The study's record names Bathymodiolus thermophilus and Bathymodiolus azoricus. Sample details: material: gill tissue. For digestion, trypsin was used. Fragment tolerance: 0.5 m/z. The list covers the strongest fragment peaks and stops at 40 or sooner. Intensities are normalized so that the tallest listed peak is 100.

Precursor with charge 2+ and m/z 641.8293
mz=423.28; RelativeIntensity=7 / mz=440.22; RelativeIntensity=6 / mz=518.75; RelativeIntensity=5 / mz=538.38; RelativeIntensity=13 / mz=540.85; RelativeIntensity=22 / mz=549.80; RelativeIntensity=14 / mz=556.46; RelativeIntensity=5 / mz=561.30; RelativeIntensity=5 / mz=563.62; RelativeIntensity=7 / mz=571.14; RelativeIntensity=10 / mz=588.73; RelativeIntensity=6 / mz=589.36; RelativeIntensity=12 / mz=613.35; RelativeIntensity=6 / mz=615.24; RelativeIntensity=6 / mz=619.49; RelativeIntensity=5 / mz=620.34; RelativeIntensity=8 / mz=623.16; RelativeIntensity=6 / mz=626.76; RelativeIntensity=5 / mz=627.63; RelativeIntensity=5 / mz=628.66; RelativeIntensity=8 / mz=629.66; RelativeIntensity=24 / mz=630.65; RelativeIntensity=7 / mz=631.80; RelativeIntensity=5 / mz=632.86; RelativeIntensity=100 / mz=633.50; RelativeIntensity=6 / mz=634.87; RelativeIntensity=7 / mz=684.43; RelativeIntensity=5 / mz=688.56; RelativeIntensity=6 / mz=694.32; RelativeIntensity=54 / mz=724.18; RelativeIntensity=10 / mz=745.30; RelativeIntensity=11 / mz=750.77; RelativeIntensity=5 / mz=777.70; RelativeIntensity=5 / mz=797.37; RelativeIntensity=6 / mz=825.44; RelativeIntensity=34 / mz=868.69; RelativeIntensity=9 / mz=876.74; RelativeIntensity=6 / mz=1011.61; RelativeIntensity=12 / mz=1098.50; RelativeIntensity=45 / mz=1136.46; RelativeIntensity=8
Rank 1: IASWMGVDYLK, 99%
Mods: none; Precursor error: +1.0 ppm; Share of listed intensity explained: 70%; Cleavages seen: 7 of 10; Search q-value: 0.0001; Residues the ladder does not order: I1-A2, G6-V7, Y9-L10
Fragment annotation: y3 = 423.28, y4 = 538.38, y6 = 694.32, y7 = 825.44, y8 = 1011.61, y9 = 1098.50, y9^2 = 549.80, b5 = 589.36, b7 = 745.30, b10 = 1136.46, y5-18 = 619.49, y5-17 = 620.34, y9-18^2 = 540.85, b4-18 = 440.22, b5-18 = 571.14, a5 = 561.30, prec-18^2 = 632.86